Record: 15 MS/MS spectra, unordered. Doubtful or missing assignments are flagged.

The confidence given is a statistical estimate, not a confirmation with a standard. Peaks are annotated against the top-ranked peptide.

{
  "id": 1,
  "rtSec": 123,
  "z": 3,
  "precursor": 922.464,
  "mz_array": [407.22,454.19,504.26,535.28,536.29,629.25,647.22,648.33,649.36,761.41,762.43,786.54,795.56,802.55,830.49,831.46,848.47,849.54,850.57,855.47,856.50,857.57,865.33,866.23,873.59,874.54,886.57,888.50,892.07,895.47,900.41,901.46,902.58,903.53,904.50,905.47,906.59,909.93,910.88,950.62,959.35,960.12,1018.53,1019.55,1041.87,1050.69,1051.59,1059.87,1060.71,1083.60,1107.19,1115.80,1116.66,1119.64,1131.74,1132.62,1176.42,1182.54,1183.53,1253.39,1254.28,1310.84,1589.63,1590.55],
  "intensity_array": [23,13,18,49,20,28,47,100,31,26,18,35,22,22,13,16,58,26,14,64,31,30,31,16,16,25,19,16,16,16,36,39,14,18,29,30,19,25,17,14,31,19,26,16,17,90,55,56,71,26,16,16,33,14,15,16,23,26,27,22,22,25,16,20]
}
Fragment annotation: 407.22 [y(3)]; 504.26 [b(5)]; 535.28 [y(4)]; 536.29 [y(4) 13C]; 629.25 [b(6)-H2O]; 647.22 [b(6)]; 648.33 [y(5)]; 649.36 [y(5) 13C]; 761.41 [y(6)]; 786.54 [b(15)-H2O++]; 795.56 [b(15)++]; 830.49 [y(7)-H2O]; 831.46 [y(7)-NH3]; 848.47 [y(7)]; 849.54 [y(7) 13C]; 865.33 [b(17)-H2O++]; 874.54 [b(17)++]; 900.41 [b(9)]; 901.46 [y(8)-H2O]; 902.58 [y(8)-H2O 13C]; 950.62 [b(19)-H2O++]; 959.35 [b(19)++]; 1018.53 [y(9)]; 1019.55 [y(9) 13C]; 1050.69 [b(21)-H2O++]; 1059.87 [b(21)++ or y(20)++]; 1107.19 [b(22)-H2O++]; 1119.64 [y(10)]; 1131.74 [y(21)++]; 1589.63 [b(15)]
Sequence: EASTDE[+14.0157]PGVNDLFTVGTVASILQM[+15.9949]LK
P(correct): 0.30
Other candidates: E[+14.0157]ASTDEPGVNDLFTVGTVASILQM[+15.9949]LK (0.05); anything else (0.65)
Same sequence; the site is what is uncertain.
Precursor neutral mass: 2764.370 Da

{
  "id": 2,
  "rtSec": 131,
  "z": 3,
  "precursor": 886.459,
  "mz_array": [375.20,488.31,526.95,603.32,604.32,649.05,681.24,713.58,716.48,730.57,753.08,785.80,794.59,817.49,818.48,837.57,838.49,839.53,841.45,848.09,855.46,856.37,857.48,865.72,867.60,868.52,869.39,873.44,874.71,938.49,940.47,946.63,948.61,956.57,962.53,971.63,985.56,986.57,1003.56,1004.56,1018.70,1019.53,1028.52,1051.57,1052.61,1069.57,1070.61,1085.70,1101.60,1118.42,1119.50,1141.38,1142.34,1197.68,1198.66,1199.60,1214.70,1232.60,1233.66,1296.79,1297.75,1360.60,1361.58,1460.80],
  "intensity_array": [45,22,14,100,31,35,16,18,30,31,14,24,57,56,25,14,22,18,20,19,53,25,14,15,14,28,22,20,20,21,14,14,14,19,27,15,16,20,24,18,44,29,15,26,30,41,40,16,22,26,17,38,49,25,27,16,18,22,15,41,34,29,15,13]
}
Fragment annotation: 375.20 [y(3)]; 488.31 [y(4)]; 603.32 [y(5)]; 604.32 [y(5) 13C]; 649.05 [b(12)++]; 716.48 [y(6)]; 730.57 [y(14)++]; 794.59 [y(15)++]; 817.49 [y(7)]; 818.48 [y(7) 13C]; 855.46 [b(8)]; 856.37 [b(8) 13C]; 938.49 [b(9)-H2O]; 946.63 [y(8)]; 956.57 [b(9)]; 1003.56 [y(9)]; 1004.56 [y(9) 13C]; 1018.70 [b(20)-H2O++]; 1051.57 [b(10)-H2O]; 1069.57 [b(10)]; 1118.42 [y(10)]; 1119.50 [y(10) 13C]; 1141.38 [b(22)++]; 1197.68 [b(11)]; 1232.60 [y(11)]; 1233.66 [y(11) 13C]; 1296.79 [b(12)]; 1297.75 [b(12) 13C]; 1360.60 [y(13)]; 1361.58 [y(13) 13C]
Sequence: VLAQDNTLTIQVGANDGETIDIDLK selected as M+1
P(correct): 0.55
Other candidates: VLAQDNTLTIQVGAN[+0.9840]DGETIDIDLK (0.15); VLAQDNTLTIQ[+0.9840]VGANDGETIDIDLK (0.15); anything else (0.15)
Precursor neutral mass: 2656.355 Da (M+1 peak)

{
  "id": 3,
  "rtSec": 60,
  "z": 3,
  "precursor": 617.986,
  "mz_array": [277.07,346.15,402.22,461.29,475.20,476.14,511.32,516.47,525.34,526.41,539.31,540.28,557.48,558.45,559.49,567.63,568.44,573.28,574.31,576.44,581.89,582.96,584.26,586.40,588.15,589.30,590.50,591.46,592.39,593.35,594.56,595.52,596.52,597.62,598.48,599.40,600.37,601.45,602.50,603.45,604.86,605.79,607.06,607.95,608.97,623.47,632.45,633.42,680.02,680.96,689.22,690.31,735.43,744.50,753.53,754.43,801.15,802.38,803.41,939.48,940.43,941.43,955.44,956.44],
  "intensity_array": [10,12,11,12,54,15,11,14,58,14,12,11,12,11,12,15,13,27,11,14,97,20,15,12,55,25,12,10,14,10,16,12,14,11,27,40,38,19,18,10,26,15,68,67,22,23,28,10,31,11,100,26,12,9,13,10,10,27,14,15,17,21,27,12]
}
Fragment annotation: 346.15 [y(3)]; 461.29 [b(8)++]; 475.20 [y(4)]; 476.14 [y(4) 13C]; 525.34 [b(9)++]; 581.89 [b(10)++]; 588.15 [y(5)]; 589.30 [y(5) 13C]; 632.45 [b(11)++]; 680.02 [b(12)-H2O++]; 689.22 [y(6)]; 690.31 [y(6) 13C]; 735.43 [b(7)]; 753.53 [b(13)++]; 802.38 [y(7)]; 803.41 [y(7) 13C]
Sequence: LQGHEGLWQITIENGR selected as M+1
P(correct): 0.45
Other candidates: LQGHEGLWQLTIENGR selected as M+1 (0.45)
These differ only by I and L, which have the same mass.
Precursor neutral mass: 1850.936 Da (M+1 peak)

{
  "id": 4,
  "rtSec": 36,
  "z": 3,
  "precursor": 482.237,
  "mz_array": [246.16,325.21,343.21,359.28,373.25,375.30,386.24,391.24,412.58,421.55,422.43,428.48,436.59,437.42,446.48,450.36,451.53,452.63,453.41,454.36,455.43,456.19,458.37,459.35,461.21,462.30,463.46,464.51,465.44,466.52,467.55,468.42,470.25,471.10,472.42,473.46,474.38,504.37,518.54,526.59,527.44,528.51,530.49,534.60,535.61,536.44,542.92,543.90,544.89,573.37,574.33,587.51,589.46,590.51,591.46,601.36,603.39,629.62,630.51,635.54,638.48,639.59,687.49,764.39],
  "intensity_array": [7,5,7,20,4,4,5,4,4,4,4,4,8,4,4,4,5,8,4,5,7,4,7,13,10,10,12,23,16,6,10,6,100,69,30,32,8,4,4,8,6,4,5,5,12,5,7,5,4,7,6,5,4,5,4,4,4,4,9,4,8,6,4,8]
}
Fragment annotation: -
Sequence: unidentified
Precursor neutral mass: 1443.689 Da

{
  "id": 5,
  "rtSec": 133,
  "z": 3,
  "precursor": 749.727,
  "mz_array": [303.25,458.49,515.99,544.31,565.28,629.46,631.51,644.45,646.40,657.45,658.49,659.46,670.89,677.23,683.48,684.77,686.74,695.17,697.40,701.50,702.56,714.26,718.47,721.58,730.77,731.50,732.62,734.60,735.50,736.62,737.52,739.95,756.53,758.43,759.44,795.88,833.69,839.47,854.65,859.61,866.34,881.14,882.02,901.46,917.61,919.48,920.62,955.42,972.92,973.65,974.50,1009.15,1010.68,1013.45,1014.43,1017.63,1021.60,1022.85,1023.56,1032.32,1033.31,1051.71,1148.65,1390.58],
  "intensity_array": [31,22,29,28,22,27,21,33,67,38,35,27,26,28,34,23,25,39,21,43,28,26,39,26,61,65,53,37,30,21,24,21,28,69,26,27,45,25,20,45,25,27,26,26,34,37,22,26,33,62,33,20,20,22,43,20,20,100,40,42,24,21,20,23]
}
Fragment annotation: 303.25 [y(3)]; 544.31 [b(5) or y(11)++]; 644.45 [y(6)]; 657.45 [b(6)]; 695.17 [b(13)++]; 701.50 [y(7)]; 756.53 [b(7)]; 758.43 [y(8)]; 759.44 [y(8) 13C]; 795.88 [y(16)++]; 859.61 [y(9)]; 881.14 [y(18)++]; 901.46 [b(8)-H2O]; 919.48 [b(8)]; 920.62 [b(8) 13C]; 972.92 [b(19)++]; 1022.85 [b(20)++]
Sequence: [+42.0106]-LDESGIVYIGAEVTGGDILVGK
P(correct): 0.85
Other candidates: anything else (0.15)
Calculated monoisotopic mass: 2246.1682 Da; Precursor neutral mass: 2246.159 Da

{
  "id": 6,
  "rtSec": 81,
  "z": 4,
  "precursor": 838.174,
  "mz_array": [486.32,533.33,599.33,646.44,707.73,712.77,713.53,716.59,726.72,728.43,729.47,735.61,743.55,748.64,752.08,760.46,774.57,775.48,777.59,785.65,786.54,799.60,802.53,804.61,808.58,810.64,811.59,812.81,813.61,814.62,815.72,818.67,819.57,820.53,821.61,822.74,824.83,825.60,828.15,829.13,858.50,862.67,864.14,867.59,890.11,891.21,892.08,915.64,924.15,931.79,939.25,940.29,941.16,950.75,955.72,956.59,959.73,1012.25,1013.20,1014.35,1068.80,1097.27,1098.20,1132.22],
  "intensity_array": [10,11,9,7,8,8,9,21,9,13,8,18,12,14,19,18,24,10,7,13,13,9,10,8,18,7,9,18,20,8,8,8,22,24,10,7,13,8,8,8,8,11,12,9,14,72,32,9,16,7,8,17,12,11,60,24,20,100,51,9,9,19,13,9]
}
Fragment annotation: 533.33 [y(4)]; 646.44 [y(5)]; 716.59 [y(12)++]; 735.61 [b(14)++]; 760.46 [y(6)]; 867.59 [b(16)++]; 890.11 [y(15)++]; 924.15 [b(17)++]; 959.73 [b(18)++]; 1132.22 [b(21)++]
Sequence: KNETQLALDGGDNLTYIAPTM[+15.9949]VNLNLTQER selected as M+1
P(correct): 0.75
Other candidates: KNETQLALDGGDNLTYIAP[+15.9949]TMVNLNLTQER selected as M+1 (0.10); anything else (0.15)
Same sequence; the site is what is uncertain.
Precursor neutral mass: 3348.667 Da (M+1 peak)

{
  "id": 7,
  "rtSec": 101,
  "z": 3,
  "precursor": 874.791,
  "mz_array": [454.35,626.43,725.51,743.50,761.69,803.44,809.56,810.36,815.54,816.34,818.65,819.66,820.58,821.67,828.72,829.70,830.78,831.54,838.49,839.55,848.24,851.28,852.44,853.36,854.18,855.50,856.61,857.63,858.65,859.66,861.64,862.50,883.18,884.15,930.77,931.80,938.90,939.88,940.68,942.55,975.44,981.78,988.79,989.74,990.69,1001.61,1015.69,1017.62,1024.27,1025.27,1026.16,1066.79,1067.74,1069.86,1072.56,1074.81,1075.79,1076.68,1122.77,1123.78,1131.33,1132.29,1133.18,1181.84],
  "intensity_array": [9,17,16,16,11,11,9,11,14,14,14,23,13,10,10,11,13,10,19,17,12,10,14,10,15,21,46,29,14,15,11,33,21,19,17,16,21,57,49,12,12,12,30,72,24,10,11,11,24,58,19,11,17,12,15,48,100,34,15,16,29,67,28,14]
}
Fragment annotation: 454.35 [y(4)-H2O]; 626.43 [b(6)-H2O]; 725.51 [y(7)-H2O]; 743.50 [y(7)]; 988.79 [y(19)++]; 1017.62 [y(9)]; 1074.81 [b(21)++ or y(10)]; 1131.33 [b(22)++]; 1181.84 [y(22)++]
Sequence: SLGWLSLFAGTVLLSGC[+57.0215]NSALLDPK selected as M+3
P(correct): 0.55
Other candidates: SLGWLSLFAGTVLLSGC[+57.0215]N[+0.9840]SALLDPK selected as M+2 (0.20); anything else (0.25)
A deamidated peptide is hard to tell from a heavier isotope of the unmodified one.
Precursor neutral mass: 2621.351 Da (M+3 peak)

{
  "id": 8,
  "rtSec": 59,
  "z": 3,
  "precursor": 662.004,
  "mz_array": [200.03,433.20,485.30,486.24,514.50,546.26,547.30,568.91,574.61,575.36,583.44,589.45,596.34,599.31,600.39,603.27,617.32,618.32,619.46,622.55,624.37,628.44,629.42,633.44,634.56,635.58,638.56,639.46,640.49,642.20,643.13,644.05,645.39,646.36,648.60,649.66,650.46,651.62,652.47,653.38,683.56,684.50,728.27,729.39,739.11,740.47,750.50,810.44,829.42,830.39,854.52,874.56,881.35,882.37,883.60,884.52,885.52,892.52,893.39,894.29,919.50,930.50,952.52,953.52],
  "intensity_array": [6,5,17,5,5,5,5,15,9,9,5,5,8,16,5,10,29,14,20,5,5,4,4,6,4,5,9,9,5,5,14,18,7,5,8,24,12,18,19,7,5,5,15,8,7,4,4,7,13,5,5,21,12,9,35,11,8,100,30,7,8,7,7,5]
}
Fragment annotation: 200.03 [b(2)]; 485.30 [y(4)]; 486.24 [y(4) 13C]; 568.91 [b(12)-H2O++]; 599.31 [y(5)]; 600.39 [y(5) 13C]; 619.46 [b(13)-H2O++]; 628.44 [b(13)++]; 728.27 [y(6)]; 729.39 [y(6) 13C]; 810.44 [b(8)]; 829.42 [y(7)]; 830.39 [y(7) 13C]; 881.35 [b(9)]; 883.60 [y(17)-H2O++]; 892.52 [y(17)++]; 930.50 [y(8)]; 952.52 [b(10)]; 953.52 [b(10) 13C]
Sequence: AQPELAEAAATTTENPLQK selected as M+1
P(correct): 0.80
Other candidates: AQPELAEAATATTENPLQK selected as M+1 (0.15)
Different peptides fit this precursor.
Precursor neutral mass: 1982.990 Da (M+1 peak)

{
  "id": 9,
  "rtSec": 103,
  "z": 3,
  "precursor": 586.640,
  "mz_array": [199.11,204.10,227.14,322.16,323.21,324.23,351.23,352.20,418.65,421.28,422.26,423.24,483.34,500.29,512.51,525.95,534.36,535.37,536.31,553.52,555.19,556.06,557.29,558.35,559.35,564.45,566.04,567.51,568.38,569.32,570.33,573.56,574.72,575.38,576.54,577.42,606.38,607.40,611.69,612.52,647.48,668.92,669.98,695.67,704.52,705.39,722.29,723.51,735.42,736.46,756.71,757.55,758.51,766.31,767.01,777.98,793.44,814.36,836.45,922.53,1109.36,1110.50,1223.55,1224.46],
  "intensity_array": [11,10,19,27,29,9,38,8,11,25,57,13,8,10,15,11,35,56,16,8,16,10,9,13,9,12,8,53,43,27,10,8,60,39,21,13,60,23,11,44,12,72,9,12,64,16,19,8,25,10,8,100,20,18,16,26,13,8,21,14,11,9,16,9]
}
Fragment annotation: 199.11 [a(2)]; 204.10 [y(2)]; 227.14 [b(2)]; 351.23 [y(3)]; 352.20 [y(3) 13C]; 418.65 [y(8)++]; 422.26 [y(4)]; 423.24 [y(4) 13C]; 483.34 [y(9)++]; 512.51 [b(9)++]; 535.37 [y(5)]; 536.31 [y(5) 13C]; 558.35 [b(5)-NH3]; 575.38 [b(5)]; 606.38 [y(6)]; 607.40 [y(6) 13C]; 612.52 [b(11)++]; 668.92 [b(12)++]; 704.52 [b(13)++]; 735.42 [y(7)]; 736.46 [y(7) 13C]; 757.55 [y(14)-H2O++]; 766.31 [y(14)++]; 777.98 [b(14)++]; 793.44 [b(7)]; 836.45 [y(8)]; 922.53 [b(8)]; 1223.55 [b(11)]; 1224.46 [b(11) 13C]
Sequence: LLSNFFAQ[+0.9840]TEALAFGK
P(correct): 0.99
Calculated monoisotopic mass: 1756.9036 Da; Precursor neutral mass: 1756.898 Da

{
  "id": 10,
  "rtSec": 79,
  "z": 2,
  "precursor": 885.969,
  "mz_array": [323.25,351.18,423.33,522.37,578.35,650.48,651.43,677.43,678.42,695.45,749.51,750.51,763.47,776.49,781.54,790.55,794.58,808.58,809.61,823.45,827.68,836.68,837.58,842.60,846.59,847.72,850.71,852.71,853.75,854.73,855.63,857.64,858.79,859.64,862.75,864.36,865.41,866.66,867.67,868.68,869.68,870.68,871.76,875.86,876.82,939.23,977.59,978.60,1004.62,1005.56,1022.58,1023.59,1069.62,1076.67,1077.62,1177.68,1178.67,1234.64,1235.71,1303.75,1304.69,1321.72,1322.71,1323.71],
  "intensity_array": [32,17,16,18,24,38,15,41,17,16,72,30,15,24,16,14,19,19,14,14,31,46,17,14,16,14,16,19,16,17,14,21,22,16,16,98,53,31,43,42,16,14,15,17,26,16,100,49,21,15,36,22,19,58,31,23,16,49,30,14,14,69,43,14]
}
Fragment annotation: 323.25 [a(4)]; 351.18 [b(4)]; 423.33 [y(3)]; 522.37 [y(4)]; 650.48 [y(5)]; 651.43 [y(5) 13C]; 695.45 [b(8)]; 749.51 [y(6)]; 750.51 [y(6) 13C]; 776.49 [b(9)-H2O]; 794.58 [b(9)]; 836.68 [y(16)++]; 864.36 [y(7)]; 865.41 [y(7) 13C]; 977.59 [y(8)]; 978.60 [y(8) 13C]; 1004.62 [b(11)-H2O]; 1022.58 [b(11)]; 1023.59 [b(11) 13C]; 1076.67 [y(9)]; 1077.62 [y(9) 13C]; 1177.68 [y(10)]; 1178.67 [y(10) 13C]; 1234.64 [y(11)]; 1235.71 [y(11) 13C]; 1303.75 [y(12)-H2O]; 1321.72 [y(12)]; 1322.71 [y(12) 13C]
Sequence: VPN[-17.0265]GVSGTVIDVQVFTR
P(correct): 0.70
Other candidates: anything else (0.30)
Precursor neutral mass: 1769.923 Da

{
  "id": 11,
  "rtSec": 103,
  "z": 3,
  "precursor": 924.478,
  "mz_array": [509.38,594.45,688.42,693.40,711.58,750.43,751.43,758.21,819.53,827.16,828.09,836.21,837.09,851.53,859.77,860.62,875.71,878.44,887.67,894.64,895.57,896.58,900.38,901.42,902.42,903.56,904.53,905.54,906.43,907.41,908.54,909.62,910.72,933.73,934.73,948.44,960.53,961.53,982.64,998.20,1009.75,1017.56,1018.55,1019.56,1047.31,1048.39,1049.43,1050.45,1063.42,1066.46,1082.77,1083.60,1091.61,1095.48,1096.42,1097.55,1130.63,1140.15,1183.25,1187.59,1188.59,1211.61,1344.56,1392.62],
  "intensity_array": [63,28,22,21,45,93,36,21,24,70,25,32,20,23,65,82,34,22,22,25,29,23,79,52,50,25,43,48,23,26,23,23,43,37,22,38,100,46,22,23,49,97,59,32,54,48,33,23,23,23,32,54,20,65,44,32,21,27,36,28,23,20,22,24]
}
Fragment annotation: 509.38 [y(4) or y(10)++]; 594.45 [y(12)++]; 693.40 [y(6)]; 711.58 [y(14)++]; 750.43 [y(7)]; 751.43 [y(7) 13C]; 859.77 [y(17)++]; 904.53 [b(7)]; 905.54 [b(16)++]; 933.73 [y(18)++]; 960.53 [y(9)]; 961.53 [y(9) 13C]; 1017.56 [y(10)]; 1018.55 [y(10) 13C]; 1130.63 [y(11)]; 1187.59 [y(12)]; 1188.59 [y(12) 13C]
Sequence: LMPTFWQFPTVSM[+15.9949]GLGPIGAIYQAK selected as M+2
P(correct): 0.75
Other candidates: LM[+15.9949]PTFWQFPTVSMGLGPIGAIYQAK selected as M+2 (0.05); anything else (0.20)
Same sequence; the site is what is uncertain.
Precursor neutral mass: 2770.412 Da (M+2 peak)

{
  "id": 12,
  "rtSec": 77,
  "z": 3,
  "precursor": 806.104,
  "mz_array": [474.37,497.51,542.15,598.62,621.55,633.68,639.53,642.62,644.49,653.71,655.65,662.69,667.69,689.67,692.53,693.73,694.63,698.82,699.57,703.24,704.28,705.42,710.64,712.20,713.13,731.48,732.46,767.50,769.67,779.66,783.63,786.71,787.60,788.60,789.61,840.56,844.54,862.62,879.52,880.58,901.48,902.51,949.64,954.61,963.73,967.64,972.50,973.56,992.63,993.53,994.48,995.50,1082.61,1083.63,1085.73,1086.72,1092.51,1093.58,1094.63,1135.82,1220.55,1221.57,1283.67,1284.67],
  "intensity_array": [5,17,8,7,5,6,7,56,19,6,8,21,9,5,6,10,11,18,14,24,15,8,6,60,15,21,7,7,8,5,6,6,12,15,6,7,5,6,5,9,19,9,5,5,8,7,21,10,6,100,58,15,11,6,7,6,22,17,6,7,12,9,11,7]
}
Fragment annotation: 497.51 [y(9)++]; 662.69 [b(13)++]; 667.69 [y(12)++]; 712.20 [b(14)++]; 767.50 [y(7)]; 963.73 [b(18)++]; 993.53 [y(9)]; 994.48 [y(9) 13C]; 1092.51 [y(10)]; 1093.58 [y(10) 13C]; 1135.82 [b(22)++]; 1220.55 [y(11)]; 1221.57 [y(11) 13C]
Sequence: N[+0.9840]KPATLSTGLVIQVPEYLSAGEK
P(correct): 0.60
Other candidates: NKPATLSTGLVIQVPEYLSAGEK selected as M+1 (0.05); anything else (0.35)
Precursor neutral mass: 2415.290 Da

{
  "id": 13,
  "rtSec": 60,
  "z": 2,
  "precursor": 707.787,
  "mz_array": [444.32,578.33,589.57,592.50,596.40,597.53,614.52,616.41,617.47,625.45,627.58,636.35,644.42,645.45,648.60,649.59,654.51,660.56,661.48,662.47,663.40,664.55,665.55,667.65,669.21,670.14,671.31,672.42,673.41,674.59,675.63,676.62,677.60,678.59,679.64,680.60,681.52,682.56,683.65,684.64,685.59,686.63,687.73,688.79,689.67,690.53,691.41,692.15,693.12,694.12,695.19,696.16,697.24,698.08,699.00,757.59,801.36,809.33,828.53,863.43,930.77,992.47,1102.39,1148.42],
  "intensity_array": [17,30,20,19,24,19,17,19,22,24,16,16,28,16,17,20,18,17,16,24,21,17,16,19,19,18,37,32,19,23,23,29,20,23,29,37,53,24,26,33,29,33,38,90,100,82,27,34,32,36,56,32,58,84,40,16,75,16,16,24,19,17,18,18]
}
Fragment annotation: 669.21 [b(8)-H2O]; 801.36 [b(9)]; 1102.39 [y(9)]; 1148.42 [b(11)]
Sequence: AAVADGSDNW[+31.9898]ETF
P(correct): 0.30
Other candidates: anything else (0.70)
Precursor neutral mass: 1413.559 Da

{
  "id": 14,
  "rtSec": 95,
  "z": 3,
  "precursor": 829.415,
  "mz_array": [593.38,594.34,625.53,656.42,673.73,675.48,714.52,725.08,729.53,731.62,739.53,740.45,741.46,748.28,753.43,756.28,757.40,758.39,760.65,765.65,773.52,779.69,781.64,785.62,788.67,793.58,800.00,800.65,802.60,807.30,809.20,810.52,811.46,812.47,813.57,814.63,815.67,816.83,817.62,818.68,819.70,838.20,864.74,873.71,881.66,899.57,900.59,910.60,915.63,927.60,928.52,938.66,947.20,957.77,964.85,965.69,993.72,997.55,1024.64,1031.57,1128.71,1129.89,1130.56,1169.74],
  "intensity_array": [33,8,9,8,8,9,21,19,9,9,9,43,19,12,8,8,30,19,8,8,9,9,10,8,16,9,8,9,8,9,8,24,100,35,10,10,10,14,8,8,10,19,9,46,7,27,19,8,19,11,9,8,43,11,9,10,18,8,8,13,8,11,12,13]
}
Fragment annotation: 593.38 [y(5)]; 594.34 [y(5) 13C]; 673.73 [b(11)++]; 731.62 [b(12)++]; 740.45 [y(6)]; 741.46 [y(6) 13C]; 788.67 [b(13)++]; 811.46 [y(7)]; 812.47 [y(7) 13C]; 838.20 [b(14)++]; 873.71 [b(15)++]; 910.60 [y(8)]; 947.20 [b(16)++]; 965.69 [b(8)]; 1024.64 [y(9)]; 1128.71 [b(9)]
Sequence: LLPDLHYIYAFDNVAFPYGEK selected as M+1
P(correct): 0.85
Other candidates: LLPDLHYIYAFDN[+0.9840]VAFPYGEK (0.10)
A deamidated peptide is hard to tell from a heavier isotope of the unmodified one.
Calculated monoisotopic mass: 2484.2365 Da; Precursor neutral mass: 2485.223 Da (M+1 peak)

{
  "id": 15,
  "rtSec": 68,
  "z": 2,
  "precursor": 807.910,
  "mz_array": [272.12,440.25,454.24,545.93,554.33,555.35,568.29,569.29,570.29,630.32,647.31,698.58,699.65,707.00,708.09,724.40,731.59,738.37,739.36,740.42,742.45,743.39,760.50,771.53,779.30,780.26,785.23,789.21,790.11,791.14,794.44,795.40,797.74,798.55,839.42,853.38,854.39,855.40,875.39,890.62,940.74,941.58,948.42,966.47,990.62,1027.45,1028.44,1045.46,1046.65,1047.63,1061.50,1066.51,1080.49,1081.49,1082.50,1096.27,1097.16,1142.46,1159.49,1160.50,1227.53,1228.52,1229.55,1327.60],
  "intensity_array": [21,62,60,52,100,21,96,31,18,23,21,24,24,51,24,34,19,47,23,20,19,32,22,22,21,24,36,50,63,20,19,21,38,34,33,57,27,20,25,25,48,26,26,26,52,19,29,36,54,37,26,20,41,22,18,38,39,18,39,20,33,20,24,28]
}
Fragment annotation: 630.32 [b(6)-NH3]; 647.31 [b(6)]; 742.45 [b(7)-H2O]; 760.50 [b(7)]; 875.39 [b(8)]; 1027.45 [b(10)-H2O]; 1028.44 [b(10)-NH3]; 1045.46 [b(10)]; 1142.46 [b(11)-NH3]; 1159.49 [b(11)]; 1160.50 [b(11) 13C]; 1229.55 [y(11)]; 1327.60 [b(13)]
Sequence: SLGQFNLDGINPAP[+15.9949]R
P(correct): 0.50
Other candidates: SLGQFNLDGINP[+15.9949]APR (0.20); anything else (0.30)
Same sequence; the site is what is uncertain.
Precursor neutral mass: 1613.805 Da

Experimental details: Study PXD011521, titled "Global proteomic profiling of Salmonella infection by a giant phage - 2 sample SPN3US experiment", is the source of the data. Proteolysis was carried out with trypsin. Spectra were acquired on LTQ Orbitrap Velos. Fragment tolerance: 0.5 m/z.